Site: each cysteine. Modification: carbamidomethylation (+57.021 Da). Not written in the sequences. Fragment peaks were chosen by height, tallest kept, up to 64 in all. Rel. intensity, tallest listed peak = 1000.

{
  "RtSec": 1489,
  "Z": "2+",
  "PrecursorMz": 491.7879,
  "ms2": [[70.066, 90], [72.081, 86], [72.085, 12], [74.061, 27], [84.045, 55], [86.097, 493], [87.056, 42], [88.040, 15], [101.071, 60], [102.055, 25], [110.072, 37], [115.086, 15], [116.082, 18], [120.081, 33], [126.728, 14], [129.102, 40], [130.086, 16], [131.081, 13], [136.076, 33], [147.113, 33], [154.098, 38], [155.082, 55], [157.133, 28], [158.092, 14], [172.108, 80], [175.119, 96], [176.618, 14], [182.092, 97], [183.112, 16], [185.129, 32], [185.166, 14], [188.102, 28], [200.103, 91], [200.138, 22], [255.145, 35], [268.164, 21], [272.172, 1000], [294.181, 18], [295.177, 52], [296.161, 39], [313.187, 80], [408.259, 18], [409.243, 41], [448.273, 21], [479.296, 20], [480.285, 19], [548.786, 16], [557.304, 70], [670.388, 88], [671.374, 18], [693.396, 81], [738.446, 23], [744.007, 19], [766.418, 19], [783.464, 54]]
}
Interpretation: QAILAVDPR 99%
Chemical formula: C43H75N13O13
Cleavages seen: 5 of 8
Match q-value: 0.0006
From protein: Pyruvate, phosphate dikinase (ppdK, E6MEY3)
Location: 372-380
Species: Pseudoramibacter alactolyticus
Identified fragments:
70.066 immonium P
72.081 immonium V
84.045 immonium Q-17
86.097 immonium L/I
88.040 immonium D
101.071 a1
157.133 internal-AI-28
158.092 y1-17
172.108 a2
175.119 y1
182.092 b2-18
185.129 internal-AI
200.103 b2
255.145 y2-17
272.172 y2
295.177 b3-18
296.161 b3-17
313.187 b3
408.259 b4-18
409.243 b4-17
479.296 b5-18
480.285 b5-17
557.304 y5
670.388 y6
693.396 b7-18

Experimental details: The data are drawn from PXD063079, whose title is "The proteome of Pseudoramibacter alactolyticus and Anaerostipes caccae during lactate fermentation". Species in the dataset: Anaerostipes caccae and Pseudoramibacter alactolyticus. Sample details: material: cells; time: mid-exponential phase. The protease used was trypsin. Acquired on Q Exactive with HCD.